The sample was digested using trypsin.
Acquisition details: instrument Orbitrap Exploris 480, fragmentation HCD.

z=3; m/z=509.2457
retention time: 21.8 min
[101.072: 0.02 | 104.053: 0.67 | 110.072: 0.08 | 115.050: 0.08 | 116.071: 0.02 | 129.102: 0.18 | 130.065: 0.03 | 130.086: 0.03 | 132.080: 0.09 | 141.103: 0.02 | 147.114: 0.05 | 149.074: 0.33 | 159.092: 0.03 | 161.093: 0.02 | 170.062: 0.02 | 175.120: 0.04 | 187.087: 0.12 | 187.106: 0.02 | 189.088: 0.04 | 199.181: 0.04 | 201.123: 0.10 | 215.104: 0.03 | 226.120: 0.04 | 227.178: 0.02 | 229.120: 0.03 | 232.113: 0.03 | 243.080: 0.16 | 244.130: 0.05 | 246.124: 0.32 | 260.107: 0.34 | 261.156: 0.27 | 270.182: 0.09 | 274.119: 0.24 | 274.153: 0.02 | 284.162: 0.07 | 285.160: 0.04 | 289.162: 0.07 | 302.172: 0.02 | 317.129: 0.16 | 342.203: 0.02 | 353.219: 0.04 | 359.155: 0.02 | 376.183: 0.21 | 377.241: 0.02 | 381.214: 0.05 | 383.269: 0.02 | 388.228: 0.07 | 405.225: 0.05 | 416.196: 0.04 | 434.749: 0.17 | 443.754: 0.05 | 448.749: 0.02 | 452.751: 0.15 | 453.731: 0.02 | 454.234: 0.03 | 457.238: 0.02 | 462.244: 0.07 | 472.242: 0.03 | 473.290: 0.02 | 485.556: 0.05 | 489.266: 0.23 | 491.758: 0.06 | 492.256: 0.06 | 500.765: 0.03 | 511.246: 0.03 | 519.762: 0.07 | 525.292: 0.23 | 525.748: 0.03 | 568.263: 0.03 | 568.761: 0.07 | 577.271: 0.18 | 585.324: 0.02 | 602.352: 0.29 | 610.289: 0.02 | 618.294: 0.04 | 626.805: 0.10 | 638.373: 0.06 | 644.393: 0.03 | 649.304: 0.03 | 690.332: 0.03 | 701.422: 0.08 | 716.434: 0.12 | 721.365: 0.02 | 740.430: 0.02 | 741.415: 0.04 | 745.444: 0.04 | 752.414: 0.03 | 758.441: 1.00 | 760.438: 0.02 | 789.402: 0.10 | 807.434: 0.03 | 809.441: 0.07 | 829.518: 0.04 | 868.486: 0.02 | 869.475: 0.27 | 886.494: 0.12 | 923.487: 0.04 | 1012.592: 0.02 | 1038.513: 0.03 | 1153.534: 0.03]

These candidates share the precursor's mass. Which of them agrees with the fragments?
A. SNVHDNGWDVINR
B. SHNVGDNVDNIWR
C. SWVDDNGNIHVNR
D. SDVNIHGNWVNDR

Option C, SWVDDNGNIHVNR. Totals of matched b and y ions: 2 for A, 1 for B, 16 for C and 1 for D.

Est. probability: 99%
Fragment matches: 110.072: imm(H) | 159.092: imm(W) | 175.120: y1 | 246.124: a2 | 274.119: b2 | 289.162: y2 | 388.228: y3 | 405.225: y7^2 | 453.731: y8-17^2 | 454.234: y8-17^2 isotope | 462.244: y8^2 | 511.246: y9-17^2 | 519.762: y9^2 | 525.292: y4 | 568.263: y10-18^2 | 568.761: y10-17^2 | 577.271: y10^2 | 610.289: b11-18^2 | 618.294: y11-17^2 | 626.805: y11^2 | 638.373: y5 | 752.414: y6 | 809.441: y7 | 923.487: y8 | 1038.513: y9 | 1153.534: y10